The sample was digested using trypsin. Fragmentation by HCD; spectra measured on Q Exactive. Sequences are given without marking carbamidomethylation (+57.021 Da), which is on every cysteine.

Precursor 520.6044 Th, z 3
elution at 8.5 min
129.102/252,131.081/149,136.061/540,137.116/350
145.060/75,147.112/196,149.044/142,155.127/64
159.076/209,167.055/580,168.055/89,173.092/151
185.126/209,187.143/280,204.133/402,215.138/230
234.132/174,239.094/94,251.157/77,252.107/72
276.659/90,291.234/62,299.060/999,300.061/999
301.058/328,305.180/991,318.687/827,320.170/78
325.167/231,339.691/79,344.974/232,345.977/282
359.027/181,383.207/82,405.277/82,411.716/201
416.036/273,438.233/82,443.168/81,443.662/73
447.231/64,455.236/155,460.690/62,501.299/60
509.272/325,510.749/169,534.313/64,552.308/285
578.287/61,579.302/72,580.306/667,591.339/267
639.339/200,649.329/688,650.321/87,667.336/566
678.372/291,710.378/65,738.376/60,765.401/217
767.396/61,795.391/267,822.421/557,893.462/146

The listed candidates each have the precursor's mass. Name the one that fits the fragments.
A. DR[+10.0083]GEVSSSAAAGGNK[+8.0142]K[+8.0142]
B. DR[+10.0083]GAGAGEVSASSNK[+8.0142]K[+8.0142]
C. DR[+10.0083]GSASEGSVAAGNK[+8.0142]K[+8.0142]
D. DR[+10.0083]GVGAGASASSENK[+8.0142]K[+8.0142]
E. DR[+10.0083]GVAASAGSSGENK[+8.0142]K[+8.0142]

E. For the b and y ions, the match counts are 3 for A, 3 for B, 3 for C, 5 for D and 19 for E.

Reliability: 0.99
Matched peaks:
y1-18 137.116
y1 155.127
y2 291.234
b7-18^2 325.167
y6^2 339.691
y7^2 383.207
y3 405.277
y8^2 411.716
b4 438.233
y9^2 447.231
b5 509.272
y4 534.313
a6 552.308
b6 580.306
y5 591.339
a7 639.339
b7-18 649.329
b7-17 650.321
b7 667.336
y6 678.372
a8 710.378
b8 738.376
y7 765.401
a9 767.396
b9 795.391
y8 822.421
y9 893.462